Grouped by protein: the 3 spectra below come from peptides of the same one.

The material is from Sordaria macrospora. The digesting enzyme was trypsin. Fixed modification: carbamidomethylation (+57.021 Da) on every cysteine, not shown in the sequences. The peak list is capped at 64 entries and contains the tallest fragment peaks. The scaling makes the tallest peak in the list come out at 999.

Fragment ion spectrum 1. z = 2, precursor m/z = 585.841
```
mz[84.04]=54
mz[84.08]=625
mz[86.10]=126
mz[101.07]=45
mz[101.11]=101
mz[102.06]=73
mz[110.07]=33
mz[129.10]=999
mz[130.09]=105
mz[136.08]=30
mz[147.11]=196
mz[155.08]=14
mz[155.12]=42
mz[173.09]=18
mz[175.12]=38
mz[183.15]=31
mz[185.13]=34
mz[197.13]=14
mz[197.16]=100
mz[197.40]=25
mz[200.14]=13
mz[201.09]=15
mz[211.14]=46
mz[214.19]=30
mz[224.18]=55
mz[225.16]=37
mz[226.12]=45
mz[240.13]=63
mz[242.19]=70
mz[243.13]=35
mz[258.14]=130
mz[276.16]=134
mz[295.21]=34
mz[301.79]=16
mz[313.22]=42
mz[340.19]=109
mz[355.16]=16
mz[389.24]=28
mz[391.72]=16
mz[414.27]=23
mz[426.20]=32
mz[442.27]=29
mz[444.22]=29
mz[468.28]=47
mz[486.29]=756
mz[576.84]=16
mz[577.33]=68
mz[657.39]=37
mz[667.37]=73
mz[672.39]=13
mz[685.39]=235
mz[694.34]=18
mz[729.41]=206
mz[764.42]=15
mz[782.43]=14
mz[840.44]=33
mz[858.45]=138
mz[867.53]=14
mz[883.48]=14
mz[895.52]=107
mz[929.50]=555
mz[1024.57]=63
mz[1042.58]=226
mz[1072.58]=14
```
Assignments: {"147.11": "y1 +K", "276.16": "y2 +E", "389.24": "y3 +L", "486.29": "y4 +P", "672.39": "y6 +SV", "729.41": "y7 +G", "858.45": "y8 +E", "929.50": "y9 +A", "1042.58": "y10 +L", "242.19": "b2 +KL", "313.22": "b3 +A", "442.27": "b4 +E", "685.39": "b7 +GSV", "391.72": "b8^2 +P", "895.52": "b9 +L", "1024.57": "b10 +E", "129.10": "y1-18", "130.09": "y1-17", "258.14": "y2-18", "468.28": "y4-18", "840.44": "y8-18", "224.18": "b2-18", "225.16": "b2-17", "295.21": "b3-18", "667.37": "b7-18", "101.11": "a1", "214.19": "a2", "414.27": "a4", "657.39": "a7", "867.53": "a9", "576.84": "precursor-18^2", "577.33": "precursor-17^2", "173.09": "int(AE-28)", "183.15": "int(PL-28)", "185.13": "int(LA)", "197.13": "int(VP)", "201.09": "int(AE)", "211.14": "int(PL)", "243.13": "int(LE)", "340.19": "int(PLE)", "84.04": "Imm-E-18", "84.08": "Imm-K-17", "86.10": "Imm-L/I", "102.06": "Imm-E"}
Best match: KLAEGSVPLEK - secure, 99%

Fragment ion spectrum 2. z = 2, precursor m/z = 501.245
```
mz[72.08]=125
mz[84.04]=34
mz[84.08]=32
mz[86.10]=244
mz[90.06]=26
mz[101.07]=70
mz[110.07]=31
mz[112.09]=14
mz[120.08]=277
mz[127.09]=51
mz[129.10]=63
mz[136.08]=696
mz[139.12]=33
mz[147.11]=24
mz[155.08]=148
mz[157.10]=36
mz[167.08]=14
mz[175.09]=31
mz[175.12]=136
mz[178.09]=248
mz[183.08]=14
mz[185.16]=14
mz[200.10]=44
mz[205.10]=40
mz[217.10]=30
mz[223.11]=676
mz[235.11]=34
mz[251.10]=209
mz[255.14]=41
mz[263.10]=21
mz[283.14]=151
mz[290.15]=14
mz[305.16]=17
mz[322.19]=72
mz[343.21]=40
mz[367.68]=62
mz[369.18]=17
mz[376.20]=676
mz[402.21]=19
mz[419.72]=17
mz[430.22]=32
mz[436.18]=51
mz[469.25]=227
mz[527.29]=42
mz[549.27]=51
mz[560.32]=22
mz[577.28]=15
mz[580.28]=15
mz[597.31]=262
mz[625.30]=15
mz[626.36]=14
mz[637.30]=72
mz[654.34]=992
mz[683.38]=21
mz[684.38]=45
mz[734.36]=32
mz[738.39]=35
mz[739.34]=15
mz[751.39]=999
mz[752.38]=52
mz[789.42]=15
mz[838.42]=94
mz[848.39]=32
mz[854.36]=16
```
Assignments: {"175.12": "y1 +R", "322.19": "y2 +F", "469.25": "y3 +F", "597.31": "y4 +Q", "654.34": "y5 +G", "751.39": "y6 +P", "376.20": "y6^2", "838.42": "y7 +S", "419.72": "y7^2", "251.10": "b2 +YS", "305.16": "y2-17", "580.28": "y4-17", "637.30": "y5-17", "734.36": "y6-17", "367.68": "y6-17^2", "223.11": "a2", "127.09": "int(PG-28)", "155.08": "int(PG)", "283.14": "int(PGQ)", "577.28": "int(PGQFF)", "84.04": "Imm-Q-17", "101.07": "Imm-Q", "112.09": "Imm-R-17", "120.08": "Imm-F", "136.08": "Imm-Y"}
Best match: YSPGQFFR - secure, 99%

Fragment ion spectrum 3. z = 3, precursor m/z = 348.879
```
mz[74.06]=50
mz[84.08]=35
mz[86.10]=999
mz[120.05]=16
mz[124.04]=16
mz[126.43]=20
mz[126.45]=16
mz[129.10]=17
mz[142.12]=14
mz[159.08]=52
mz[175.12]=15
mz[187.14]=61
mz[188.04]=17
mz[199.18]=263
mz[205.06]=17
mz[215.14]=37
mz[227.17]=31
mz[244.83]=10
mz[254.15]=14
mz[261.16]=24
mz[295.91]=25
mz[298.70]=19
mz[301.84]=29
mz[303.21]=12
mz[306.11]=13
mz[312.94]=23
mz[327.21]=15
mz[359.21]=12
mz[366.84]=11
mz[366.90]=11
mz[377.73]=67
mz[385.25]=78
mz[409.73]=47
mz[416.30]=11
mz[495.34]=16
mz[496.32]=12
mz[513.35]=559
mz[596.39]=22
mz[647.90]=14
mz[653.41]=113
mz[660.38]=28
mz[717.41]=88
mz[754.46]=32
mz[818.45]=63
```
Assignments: {"74.06": "y1^2 +K", "303.21": "y2 +R", "416.30": "y3 +L", "513.35": "y4 +P", "660.38": "y5 +M[+15.9949]", "717.41": "y6 +G", "359.21": "y6^2", "818.45": "y7 +T", "409.73": "y7^2", "227.17": "b2 +II", "129.10": "y1-18", "495.34": "y4-18", "496.32": "y4-17", "596.39": "y5-64", "653.41": "y6-64", "327.21": "y6-64^2", "754.46": "y7-64", "377.73": "y7-64^2", "199.18": "a2", "159.08": "int(TG)", "187.14": "int(IT-28)", "205.06": "int(GM[+15.9949])", "215.14": "int(IT)", "306.11": "int(TGM[+15.9949])", "84.08": "Imm-K-17", "86.10": "Imm-L/I"}
Best match: IITGM[+15.9949]PLRK - secure, 99%

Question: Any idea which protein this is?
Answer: Prolyl 4-hydroxylase alpha subunit domain-containing protein (SMACR_07835, A0A8S8ZQ74).

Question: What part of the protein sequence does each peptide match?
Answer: KLAEGSVPLEK (99-109), IITGMPLRK (203-211), YSPGQFFR (271-278).

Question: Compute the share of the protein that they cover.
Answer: Coverage: 28 of 423 residues, 7%.